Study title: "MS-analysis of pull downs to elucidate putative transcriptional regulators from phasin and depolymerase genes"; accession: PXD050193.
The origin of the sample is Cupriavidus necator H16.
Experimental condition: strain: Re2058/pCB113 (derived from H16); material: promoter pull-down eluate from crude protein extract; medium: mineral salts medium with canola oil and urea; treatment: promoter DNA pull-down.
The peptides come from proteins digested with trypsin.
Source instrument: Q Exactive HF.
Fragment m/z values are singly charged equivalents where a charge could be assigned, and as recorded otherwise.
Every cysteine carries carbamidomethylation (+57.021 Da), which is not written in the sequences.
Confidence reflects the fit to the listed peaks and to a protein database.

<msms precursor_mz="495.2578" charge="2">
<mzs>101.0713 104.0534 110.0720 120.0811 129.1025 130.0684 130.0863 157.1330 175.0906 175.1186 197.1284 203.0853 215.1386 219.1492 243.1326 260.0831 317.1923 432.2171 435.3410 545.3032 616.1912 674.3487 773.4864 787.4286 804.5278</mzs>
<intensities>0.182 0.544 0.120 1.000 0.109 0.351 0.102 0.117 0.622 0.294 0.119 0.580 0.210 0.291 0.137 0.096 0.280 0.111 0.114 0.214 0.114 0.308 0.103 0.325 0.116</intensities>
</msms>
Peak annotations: 104.0534 -> Imm-M, 175.0906 -> a2, 175.1186 -> y1, 203.0853 -> b2, 215.1386 -> int. LE-CO, 243.1326 -> int. LE, 317.1923 -> y3, 432.2171 -> y4, 545.3032 -> y5, 674.3487 -> y6, 787.4286 -> y7
Top candidate: MALELDAAR [0.99]
Modified residues: none; Calculated mass: 988.5012 Da; Precursor error: -0.1 ppm; Bonds covered: 6 of 8; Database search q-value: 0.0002; From protein: DNA-binding protein (H16_B1261, Q0K1S3); Organism: Cupriavidus necator; Measured neutral mass: 988.501 Da; Stretches of unproven order: M1-A2